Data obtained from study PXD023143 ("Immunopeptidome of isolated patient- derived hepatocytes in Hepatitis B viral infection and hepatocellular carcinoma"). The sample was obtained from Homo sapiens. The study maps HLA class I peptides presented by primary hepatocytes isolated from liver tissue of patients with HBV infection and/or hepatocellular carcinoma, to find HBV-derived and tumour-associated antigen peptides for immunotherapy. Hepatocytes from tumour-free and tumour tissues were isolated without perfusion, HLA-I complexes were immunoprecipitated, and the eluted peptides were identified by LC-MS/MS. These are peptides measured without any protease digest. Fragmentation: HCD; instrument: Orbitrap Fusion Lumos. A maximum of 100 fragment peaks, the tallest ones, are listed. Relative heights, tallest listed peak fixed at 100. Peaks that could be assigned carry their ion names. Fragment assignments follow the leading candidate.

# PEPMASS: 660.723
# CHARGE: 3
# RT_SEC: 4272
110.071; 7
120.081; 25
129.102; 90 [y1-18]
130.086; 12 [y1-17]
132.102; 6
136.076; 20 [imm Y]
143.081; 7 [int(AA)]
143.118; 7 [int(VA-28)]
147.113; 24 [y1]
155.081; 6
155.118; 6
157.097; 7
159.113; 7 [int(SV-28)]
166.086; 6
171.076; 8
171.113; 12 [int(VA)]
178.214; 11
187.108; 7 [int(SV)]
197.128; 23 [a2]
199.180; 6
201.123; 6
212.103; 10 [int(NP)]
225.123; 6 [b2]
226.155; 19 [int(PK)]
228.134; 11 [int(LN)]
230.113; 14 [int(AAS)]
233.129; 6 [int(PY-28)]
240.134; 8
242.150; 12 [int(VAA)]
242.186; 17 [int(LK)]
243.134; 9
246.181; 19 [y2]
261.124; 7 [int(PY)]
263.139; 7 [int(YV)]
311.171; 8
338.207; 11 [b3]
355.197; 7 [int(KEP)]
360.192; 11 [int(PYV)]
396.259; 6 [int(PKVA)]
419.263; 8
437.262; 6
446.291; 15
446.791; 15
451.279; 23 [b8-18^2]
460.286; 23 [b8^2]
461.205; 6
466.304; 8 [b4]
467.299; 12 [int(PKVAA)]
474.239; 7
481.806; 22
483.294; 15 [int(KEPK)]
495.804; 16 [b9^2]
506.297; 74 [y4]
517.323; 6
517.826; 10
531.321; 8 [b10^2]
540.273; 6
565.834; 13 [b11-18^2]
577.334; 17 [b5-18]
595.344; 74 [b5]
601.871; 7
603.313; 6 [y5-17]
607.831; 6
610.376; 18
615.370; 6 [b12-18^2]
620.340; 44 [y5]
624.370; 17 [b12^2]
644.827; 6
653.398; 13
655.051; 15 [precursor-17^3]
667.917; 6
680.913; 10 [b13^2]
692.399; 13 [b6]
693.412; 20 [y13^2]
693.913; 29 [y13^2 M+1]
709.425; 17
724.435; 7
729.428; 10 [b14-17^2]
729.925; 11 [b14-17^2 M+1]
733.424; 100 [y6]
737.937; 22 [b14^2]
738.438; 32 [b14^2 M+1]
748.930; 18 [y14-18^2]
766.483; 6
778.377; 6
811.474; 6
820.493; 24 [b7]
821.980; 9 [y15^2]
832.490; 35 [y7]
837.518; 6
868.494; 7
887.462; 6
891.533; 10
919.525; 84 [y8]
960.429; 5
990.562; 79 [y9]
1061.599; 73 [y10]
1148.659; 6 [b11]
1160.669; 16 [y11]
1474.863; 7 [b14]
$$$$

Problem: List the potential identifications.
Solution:
1) [Gln->pyro-Glu]-QILKEPKVAASVLNPYVK	0.99

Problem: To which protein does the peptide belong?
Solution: ATP synthase peripheral stalk subunit OSCP, mitochondrial (ATP5PO, P48047), residues 67 to 84.